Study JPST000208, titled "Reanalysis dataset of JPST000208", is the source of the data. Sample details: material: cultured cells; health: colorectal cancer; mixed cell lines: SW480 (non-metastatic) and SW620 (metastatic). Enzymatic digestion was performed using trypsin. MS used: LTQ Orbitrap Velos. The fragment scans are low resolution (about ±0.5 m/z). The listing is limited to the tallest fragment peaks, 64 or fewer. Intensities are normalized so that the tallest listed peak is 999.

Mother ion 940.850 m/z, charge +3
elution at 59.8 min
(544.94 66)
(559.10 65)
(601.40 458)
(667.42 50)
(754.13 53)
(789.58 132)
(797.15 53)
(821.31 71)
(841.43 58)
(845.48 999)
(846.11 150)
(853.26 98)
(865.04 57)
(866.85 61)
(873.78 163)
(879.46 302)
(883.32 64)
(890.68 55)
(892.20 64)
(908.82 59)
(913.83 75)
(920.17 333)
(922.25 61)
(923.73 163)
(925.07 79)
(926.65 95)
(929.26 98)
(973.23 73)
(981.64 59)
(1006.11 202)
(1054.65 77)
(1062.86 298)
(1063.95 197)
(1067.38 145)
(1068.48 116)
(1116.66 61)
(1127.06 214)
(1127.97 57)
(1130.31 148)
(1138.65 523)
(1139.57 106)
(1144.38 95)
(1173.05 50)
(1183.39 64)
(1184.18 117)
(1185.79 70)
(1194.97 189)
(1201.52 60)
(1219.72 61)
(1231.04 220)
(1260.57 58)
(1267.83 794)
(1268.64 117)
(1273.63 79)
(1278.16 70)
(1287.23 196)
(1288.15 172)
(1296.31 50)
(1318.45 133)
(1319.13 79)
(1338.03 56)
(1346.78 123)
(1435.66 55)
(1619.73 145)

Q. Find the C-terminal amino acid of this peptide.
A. Lysine, i.e. K.

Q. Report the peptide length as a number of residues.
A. Residues: 25.

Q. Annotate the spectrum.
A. 544.94 is y10²⁺ | 601.40 is y11²⁺ | 789.58 is y20³⁺ | 841.43 is b8-H2O | 845.48 is y22³⁺ | 853.26 is y15²⁺ | 879.46 is y23³⁺ | 981.64 is y17²⁺ | 1062.86 is y18²⁺ | 1127.06 is y19²⁺ | 1138.65 is b20²⁺ | 1194.97 is b21²⁺ | 1201.52 is y11 | 1231.04 is b22²⁺ | 1267.83 is y22²⁺ | 1278.16 is b23-H2O²⁺ | 1287.23 is b23²⁺ | 1318.45 is y23²⁺ | 1338.03 is b24²⁺ | 1619.73 is b14

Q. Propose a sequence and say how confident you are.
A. GKTPALKYQQLFEDIRGQSDIAITK
Estimated confidence: 0.99
Other candidates: -

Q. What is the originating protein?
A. DNA replication licensing factor MCM4 (MCM4, P33991), residues 813 to 837.